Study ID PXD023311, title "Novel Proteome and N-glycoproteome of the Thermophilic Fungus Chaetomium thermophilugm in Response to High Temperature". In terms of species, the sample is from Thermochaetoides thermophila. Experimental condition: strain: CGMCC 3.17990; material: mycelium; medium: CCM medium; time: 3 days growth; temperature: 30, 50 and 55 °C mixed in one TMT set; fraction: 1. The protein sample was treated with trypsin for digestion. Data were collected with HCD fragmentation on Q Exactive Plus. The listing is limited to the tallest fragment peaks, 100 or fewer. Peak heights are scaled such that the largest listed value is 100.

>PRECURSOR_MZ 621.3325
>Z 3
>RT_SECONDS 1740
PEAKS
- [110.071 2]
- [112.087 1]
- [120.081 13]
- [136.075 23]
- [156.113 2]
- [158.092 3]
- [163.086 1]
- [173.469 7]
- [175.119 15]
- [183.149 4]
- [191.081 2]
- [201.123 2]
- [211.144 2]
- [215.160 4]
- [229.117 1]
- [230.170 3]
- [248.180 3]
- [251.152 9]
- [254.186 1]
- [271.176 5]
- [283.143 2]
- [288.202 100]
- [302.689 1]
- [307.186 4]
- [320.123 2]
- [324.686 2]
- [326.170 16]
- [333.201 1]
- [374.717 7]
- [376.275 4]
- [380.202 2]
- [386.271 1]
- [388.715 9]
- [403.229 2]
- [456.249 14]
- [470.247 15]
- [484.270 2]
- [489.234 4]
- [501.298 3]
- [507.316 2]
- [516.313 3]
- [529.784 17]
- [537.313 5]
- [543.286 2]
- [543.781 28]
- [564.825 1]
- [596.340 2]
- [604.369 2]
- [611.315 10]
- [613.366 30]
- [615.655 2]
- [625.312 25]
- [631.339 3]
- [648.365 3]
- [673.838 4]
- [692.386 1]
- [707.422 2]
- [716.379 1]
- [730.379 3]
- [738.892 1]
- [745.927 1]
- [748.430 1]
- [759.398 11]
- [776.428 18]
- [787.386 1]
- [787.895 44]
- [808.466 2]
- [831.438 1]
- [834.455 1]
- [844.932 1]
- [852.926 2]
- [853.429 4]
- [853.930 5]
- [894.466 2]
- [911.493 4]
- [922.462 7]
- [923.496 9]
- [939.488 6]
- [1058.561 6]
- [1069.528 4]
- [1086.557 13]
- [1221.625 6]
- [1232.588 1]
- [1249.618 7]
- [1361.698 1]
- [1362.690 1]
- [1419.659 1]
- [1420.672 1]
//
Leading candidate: [+229.1629]-RDFQYFYPLDLR - confident, 99%
Theoretical neutral mass: 1860.9726 Da
Error: +1.7 ppm
Explained intensity: 80%
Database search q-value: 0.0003
From protein: leucine--tRNA ligase (CTHT_0015400, G0S1Z5)
Location: 699-710
Species: Chaetomium thermophilum
Observed mass: 1860.976 Da
Ion assignments:
288.202  y2
787.895  b10^2
613.366  y5
543.781  b6^2
625.312  b7^2
136.075  immonium Y
776.428  b4
326.170  internal-PLD
175.119  y1
470.247  b5^2
1086.557  b6
120.081  immonium F
759.398  b4-NH3
251.152  b2^2
388.715  b4^2
923.496  y7
1249.618  b7
922.462  b5-NH3
939.488  b5
1058.561  a6
1221.625  a7
271.176  y2-NH3
307.186  y5^2
911.493  a5
673.838  b8^2
183.149  internal-PL-CO
489.234  internal-YPLD
1069.528  b6-NH3
631.339  b3-NH3
648.365  b3
516.313  y4
501.298  b2
230.170  tag ion
158.092  y1-NH3
730.379  b9^2
484.270  b2-NH3
211.144  internal-PL
403.229  y3
615.655  precursor-NH3^3
596.340  y5-NH3
324.686  b3^2
380.202  b4-NH3^2
201.123  internal-LD-CO
1362.690  y10 iso1
1232.588  b7-NH3
229.117  internal-LD
112.087  immonium R-NH3
1361.698  y10
748.430  a4
386.271  b1